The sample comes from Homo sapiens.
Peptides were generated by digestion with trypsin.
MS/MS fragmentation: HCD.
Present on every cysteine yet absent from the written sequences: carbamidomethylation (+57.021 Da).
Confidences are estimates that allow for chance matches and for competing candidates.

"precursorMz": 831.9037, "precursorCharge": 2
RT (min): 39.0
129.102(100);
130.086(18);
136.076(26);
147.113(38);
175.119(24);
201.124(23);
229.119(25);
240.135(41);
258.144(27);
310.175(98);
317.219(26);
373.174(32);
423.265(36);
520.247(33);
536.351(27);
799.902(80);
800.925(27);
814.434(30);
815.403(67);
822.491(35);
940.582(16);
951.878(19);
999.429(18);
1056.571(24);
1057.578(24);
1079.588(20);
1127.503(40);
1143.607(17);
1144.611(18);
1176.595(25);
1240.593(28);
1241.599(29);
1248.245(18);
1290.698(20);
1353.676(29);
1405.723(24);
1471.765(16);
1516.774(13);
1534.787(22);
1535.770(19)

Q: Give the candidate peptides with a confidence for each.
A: KEDFSSM(+15.99)SAQLLYK
P(correct): 99%

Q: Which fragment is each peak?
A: 147.113 y1, 310.175 y2, 423.265 y3, 536.351 y4, 822.491 y7, 258.144 b2, 373.174 b3, 520.247 b4, 999.429 b9, 129.102 y1-H2O, 130.086 y1-NH3, 240.135 b2-H2O, 136.076 imm. Y

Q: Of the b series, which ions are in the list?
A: b2, b3, b4 and b9.

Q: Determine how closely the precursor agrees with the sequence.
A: Calculated m/z: 831.9058; error: -2.5 ppm.